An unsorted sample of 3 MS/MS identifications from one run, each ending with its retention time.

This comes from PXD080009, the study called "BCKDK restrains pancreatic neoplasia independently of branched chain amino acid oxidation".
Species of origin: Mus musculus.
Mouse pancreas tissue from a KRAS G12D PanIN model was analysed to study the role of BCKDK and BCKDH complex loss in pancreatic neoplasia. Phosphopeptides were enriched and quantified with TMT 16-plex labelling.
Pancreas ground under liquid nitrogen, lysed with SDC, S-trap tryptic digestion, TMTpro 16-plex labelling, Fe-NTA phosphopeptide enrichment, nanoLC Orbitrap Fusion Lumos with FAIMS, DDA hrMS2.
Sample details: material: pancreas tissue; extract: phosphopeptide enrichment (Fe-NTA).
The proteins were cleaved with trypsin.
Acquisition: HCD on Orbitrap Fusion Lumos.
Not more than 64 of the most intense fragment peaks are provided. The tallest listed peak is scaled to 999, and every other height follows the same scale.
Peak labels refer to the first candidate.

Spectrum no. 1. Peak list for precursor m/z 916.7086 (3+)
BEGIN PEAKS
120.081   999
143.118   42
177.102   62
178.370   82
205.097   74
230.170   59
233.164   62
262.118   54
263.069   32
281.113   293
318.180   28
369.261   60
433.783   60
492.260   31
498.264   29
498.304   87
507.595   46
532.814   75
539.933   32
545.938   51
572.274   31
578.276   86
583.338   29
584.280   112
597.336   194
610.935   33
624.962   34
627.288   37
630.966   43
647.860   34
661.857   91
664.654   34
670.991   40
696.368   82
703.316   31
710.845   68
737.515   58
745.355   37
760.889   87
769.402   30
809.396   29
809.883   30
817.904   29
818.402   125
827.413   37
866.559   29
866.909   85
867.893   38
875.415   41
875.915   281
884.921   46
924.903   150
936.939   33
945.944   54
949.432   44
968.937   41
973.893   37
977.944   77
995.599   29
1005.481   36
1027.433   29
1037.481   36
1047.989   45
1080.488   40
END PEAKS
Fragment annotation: 120.081 imm. F, 177.102 internal GF-28, 205.097 internal GF, 262.118 internal GFG, 263.069 internal DM(ox), 281.113 y2, 318.180 internal FGL, 369.261 b1^2, 433.783 b2^2, 498.304 b3^2, 532.814 b4-98^2, 597.336 b5-98^2, 661.857 b6-98^2, 710.845 b6^2, 737.515 b1, 745.355 b7-98^2, 809.883 b8-98^2, 866.559 b2, 924.903 b10-98^2, 973.893 b10^2, 995.599 b3
Candidate: (tmtpro)-K(tmtpro)EES(ph)EES(ph)EDDM(ox)GFGLFD, confident
Recorded at 139.6 min

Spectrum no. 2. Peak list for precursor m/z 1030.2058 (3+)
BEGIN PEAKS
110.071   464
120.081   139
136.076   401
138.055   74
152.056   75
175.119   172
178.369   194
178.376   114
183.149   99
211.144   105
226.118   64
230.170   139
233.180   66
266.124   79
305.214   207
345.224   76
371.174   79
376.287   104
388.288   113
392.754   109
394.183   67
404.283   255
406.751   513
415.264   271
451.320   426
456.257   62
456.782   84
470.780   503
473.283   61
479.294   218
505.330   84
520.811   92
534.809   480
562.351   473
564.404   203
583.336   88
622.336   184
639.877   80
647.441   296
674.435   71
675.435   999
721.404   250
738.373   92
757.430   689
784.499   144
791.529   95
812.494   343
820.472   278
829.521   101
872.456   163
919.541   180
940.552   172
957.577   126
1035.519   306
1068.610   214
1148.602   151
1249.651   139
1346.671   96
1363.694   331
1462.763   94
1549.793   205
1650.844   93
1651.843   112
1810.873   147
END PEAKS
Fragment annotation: 110.071 imm. H, 136.076 imm. Y, 175.119 y1, 183.149 internal PL-28, 211.144 internal PL, 226.118 internal QP, 266.124 internal HQ, 305.214 cleaved tag, 345.224 y3, 371.174 internal PLC(cam), 376.287 a1, 394.183 internal HQQ, 404.283 b1, 406.751 b5^2, 456.257 y4-17, 470.780 b6^2, 473.283 y4, 505.330 b2, 534.809 b7^2, 562.351 b3, 583.336 b8^2, 639.877 b9^2, 647.441 a4, 675.435 b4, 757.430 y7, 784.499 a5, 812.494 b5, 872.456 y8, 940.552 b6, 1035.519 y9, 1068.610 b7, 1148.602 y10, 1249.651 y11, 1346.671 y12-17, 1363.694 y12, 1462.763 y13, 1549.793 y14, 1650.844 y15, 1651.843 y15 M+1, 1810.873 y16
Candidate: (tmtpro)-VTGLHQQPLC(cam)TSVNTIYDNAVQGLR, confident
Another precursor seems to contribute: (tmtpro)-TTDVVVAGEFDQGSDEENVQVLK(tmtpro)/3 at m/z 1029.87, with 451.320 y1, 564.404 y2, 622.336 b3, 721.404 b4, 791.529 y4, 820.472 b5, 919.541 b6
Recorded at 133.7 min

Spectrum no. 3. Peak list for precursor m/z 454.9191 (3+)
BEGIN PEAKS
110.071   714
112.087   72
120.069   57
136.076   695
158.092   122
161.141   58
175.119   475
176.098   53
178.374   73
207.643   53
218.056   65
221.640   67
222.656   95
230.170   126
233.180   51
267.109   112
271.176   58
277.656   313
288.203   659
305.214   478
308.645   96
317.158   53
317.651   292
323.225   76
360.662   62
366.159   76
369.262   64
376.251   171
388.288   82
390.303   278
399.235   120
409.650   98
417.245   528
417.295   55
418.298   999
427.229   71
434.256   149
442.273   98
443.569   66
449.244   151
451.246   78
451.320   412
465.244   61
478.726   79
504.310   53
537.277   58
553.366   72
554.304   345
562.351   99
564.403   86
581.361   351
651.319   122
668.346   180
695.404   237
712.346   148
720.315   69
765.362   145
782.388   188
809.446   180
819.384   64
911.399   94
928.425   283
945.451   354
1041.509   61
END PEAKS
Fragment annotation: 110.071 imm. H, 112.087 imm. R-17, 136.076 imm. Y, 158.092 y1-17, 175.119 y1, 267.109 internal HE, 271.176 y2-17, 277.656 y4^2, 288.203 y2, 305.214 cleaved tag, 390.303 a1, 399.235 y3-18, 417.245 y3, 418.298 b1, 449.244 parent-17^3, 465.244 b5-17^2, 537.277 y4-17, 553.366 a2, 554.304 y4, 581.361 b2, 651.319 y5-17, 668.346 y5, 695.404 b3, 765.362 y6-17, 782.388 y6, 809.446 b4, 928.425 y7-17, 945.451 y7
Candidate: (tmtpro)-LYNNHEIR, confident
Recorded at 52.2 min